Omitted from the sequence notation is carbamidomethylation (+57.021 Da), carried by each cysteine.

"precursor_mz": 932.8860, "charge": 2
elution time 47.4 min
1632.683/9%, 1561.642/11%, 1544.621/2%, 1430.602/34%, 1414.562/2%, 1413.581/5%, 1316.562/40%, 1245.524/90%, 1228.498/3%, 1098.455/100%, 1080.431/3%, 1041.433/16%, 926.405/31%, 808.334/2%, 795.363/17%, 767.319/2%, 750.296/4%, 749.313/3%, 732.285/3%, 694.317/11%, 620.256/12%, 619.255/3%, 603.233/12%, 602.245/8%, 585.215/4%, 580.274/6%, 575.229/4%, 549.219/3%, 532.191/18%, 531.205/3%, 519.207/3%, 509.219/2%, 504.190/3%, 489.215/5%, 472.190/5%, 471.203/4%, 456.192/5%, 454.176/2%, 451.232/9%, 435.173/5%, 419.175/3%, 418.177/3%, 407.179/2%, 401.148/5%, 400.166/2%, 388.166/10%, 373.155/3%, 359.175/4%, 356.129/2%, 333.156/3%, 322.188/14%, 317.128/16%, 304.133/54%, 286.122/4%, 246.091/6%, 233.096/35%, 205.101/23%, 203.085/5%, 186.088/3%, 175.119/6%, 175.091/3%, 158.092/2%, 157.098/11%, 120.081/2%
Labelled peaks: 175.119 [y1], 322.188 [y2], 451.232 [y3], 580.274 [y4], 694.317 [y5], 795.363 [y6], 926.405 [y7], 1041.433 [y8], 1098.455 [y9], 1245.524 [y10], 1316.562 [y11], 1430.602 [y12], 1561.642 [y13], 1632.683 [y14], 233.096 [b2], 304.133 [b3], 435.173 [b4], 549.219 [b5], 620.256 [b6], 767.319 [b7], 158.092 [y1-NH3], 1228.498 [y10-NH3], 1413.581 [y12-NH3], 1544.621 [y13-NH3], 808.334 [y14-NH3++], 286.122 [b3-H2O], 531.205 [b5-H2O], 532.191 [b5-NH3], 602.245 [b6-H2O], 603.233 [b6-NH3], 749.313 [b7-H2O], 750.296 [b7-NH3], 205.101 [a2], 407.179 [a4], 175.091 [internal MA-CO], 186.088 [internal NA], 203.085 [internal MA], 246.091 [internal MN], 317.128 [internal AMN], 333.156 [internal NAF], 388.166 [internal AMNA], 120.081 [imm. F]
Ranking:
- TMAMNAFGDMTNEEFR, probability 0.99
Elemental formula: C77H117N21O27S3 | Calculated mass: 1863.7590 Da | Precursor error: -0.8 ppm | Share of listed intensity explained: 89% | Bonds covered: 14 of 15 | Protein match: Cathepsin L2 (CTSV, O60911) | Location: 74-89 | Taxon: Homo sapiens | Neutral mass: 1863.757 Da

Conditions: The sample under study is from Homo sapiens. Method used for fragmentation: HCD.